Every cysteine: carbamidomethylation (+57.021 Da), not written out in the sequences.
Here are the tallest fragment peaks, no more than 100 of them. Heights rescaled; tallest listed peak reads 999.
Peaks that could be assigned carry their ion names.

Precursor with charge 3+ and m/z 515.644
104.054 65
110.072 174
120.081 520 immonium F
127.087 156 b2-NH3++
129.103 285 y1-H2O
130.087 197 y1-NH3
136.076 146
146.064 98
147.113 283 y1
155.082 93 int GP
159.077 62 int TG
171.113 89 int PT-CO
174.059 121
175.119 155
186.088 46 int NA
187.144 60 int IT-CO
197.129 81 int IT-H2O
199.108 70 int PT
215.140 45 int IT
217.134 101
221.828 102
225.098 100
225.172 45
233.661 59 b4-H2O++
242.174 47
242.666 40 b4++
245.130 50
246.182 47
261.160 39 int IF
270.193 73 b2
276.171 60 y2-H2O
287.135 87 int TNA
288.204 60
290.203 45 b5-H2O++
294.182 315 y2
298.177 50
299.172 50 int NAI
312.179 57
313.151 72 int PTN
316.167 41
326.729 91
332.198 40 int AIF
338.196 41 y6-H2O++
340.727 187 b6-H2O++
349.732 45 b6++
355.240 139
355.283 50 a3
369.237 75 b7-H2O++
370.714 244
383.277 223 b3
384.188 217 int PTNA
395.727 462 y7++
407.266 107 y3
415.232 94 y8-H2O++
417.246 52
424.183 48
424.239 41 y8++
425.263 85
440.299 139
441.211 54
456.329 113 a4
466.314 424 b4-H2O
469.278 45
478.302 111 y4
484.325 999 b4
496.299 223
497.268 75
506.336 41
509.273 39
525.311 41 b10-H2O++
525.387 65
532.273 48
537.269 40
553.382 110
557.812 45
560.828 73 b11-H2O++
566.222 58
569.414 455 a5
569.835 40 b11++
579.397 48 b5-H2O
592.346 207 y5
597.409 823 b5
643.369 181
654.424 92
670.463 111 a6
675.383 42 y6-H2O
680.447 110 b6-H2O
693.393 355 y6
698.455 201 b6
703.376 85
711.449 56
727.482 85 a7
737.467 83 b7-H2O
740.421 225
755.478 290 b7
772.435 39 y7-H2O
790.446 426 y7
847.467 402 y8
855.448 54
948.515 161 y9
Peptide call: RIITLTGPTNAIFK [0.99]
Modifications: none
Elemental formula: C71H121N19O19
Calculated mass: 1543.9086 Da
Explained intensity: 73%
Protein match: Poly(rC)-binding protein 1 (PCBP1, Q15365)
Location: 57-70
Order taken from the database: R1-I2

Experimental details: The sample is from Homo sapiens. Tandem mass spectra were obtained by HCD.